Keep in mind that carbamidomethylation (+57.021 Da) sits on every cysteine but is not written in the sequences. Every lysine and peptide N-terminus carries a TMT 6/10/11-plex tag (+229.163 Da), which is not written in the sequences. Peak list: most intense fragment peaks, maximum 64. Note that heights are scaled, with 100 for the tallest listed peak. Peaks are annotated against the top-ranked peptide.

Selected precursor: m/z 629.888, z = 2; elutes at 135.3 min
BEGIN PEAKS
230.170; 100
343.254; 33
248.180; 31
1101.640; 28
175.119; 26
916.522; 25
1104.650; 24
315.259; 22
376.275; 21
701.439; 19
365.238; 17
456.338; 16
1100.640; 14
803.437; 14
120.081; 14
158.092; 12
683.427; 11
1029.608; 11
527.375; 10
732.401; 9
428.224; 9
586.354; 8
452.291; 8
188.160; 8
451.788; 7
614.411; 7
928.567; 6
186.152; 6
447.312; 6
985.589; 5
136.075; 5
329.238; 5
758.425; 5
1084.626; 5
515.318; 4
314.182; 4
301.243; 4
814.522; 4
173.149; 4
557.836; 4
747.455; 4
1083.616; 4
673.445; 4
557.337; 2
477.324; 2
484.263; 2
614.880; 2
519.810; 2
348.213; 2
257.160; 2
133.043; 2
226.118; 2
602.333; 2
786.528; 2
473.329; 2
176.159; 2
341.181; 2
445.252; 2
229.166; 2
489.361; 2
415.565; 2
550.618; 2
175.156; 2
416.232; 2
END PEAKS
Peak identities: whole tag (230.170), b(1)+ (343.254), y(1)+ (175.119), y(9)+ (916.522), a(1)+ (315.259), b(5)+ (701.439), b(2)+ (456.338), y(8)+ (803.437), y(1)-NH3+ (158.092), b(5)-H2O+ (683.427), b(3)+ (527.375), y(7)+ (732.401), y(4)-NH3+ (428.224), b(4)+ (614.411), b(7)+ (928.567), b(8)+ (985.589), y(3)-NH3+ (314.182), b(6)+ (814.522), a(5)+ (673.445), y(2)-NH3+ (257.160), a(6)+ (786.528), y(4)+ (445.252)
Peptide matches:
#1 LLASSINGVR, 99%
Formula: C52[13C]4H100N15[15N]O16 | Monoisotopic mass: 1257.7608 Da | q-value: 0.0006 | Protein match: E3 ubiquitin-protein ligase TRIM32 (TRIM32, Q13049) | Organism: Homo sapiens | Stretches of unproven order: none

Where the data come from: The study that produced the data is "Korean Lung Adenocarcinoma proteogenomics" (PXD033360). This sample is of Homo sapiens origin. Sample conditions: material: lung tissue; clinical group: never-smoker lung adenocarcinoma without EGFR or ALK alteration; extract: tryptic peptides, high-pH reversed-phase fraction, global proteome; fraction: 23. Digestion of the proteins employed trypsin. Peptides were fragmented with HCD and the spectra were recorded on Q Exactive.